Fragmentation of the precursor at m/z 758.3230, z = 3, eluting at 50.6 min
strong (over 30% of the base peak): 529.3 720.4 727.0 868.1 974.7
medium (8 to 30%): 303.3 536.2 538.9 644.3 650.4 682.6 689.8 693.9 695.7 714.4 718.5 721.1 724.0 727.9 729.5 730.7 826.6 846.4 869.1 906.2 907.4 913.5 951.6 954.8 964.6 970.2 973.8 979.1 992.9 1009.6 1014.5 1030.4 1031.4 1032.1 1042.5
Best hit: NPDN(-nh3)DPQGPWC(cam)YTTDPEKR
Est. probability: 0.70
Not ruled out: other 0.30
Peak assignments: 720.4 is y18+++ | 868.1 is y14++ | 727.0 is y11++ | 529.3 is y4 | 846.4 is y7 | 714.4 is b12++ | 1009.6 is y8 | 973.8 is y16++ | 644.3 is y5 | 303.3 is y2

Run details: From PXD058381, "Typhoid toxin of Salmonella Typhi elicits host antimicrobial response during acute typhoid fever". Sample from Homo sapiens. The sample: material: blood plasma, immunodepleted of 14 abundant proteins. Proteins were subjected to digestion with trypsin. How were the spectra acquired? On LTQ Orbitrap Elite, using CID. Fragment tolerance: 0.5 m/z.